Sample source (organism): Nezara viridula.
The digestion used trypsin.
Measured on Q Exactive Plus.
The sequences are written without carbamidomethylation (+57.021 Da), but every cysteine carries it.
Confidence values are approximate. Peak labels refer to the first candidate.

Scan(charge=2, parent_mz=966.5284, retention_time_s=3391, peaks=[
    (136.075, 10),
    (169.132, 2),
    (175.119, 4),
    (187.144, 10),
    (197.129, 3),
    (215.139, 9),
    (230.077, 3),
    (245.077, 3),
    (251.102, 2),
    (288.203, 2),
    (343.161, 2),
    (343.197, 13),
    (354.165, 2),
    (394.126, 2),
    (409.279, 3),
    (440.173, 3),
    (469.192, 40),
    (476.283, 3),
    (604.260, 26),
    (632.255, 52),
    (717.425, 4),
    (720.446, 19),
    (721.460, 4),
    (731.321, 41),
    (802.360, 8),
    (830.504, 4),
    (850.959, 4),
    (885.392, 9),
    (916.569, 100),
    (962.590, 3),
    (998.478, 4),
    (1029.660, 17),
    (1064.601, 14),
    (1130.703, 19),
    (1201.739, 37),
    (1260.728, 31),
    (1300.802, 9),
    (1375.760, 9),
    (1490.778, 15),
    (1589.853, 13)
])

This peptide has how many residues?
Residue count: 17.

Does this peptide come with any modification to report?
Yes. Modification(s): cyclisation to pyroglutamate on the N-terminus.

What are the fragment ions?
175.119 = y1, 288.203 = y2, 720.446 = y6, 916.569 = y8, 1029.660 = y9, 1130.703 = y10, 1201.739 = y11, 1300.802 = y12, 354.165 = b3, 469.192 = b4, 632.255 = b5, 731.321 = b6, 802.360 = b7, 885.392 = b8-H2O, 998.478 = b9-H2O, 197.129 = a2, 604.260 = a5, 187.144 = int TL-CO, 215.139 = int TL, 245.077 = int ED, 136.075 = Y immonium

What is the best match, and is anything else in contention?
[Gln->pyro-Glu]-QLEDYVATLPVPVHVLR 90%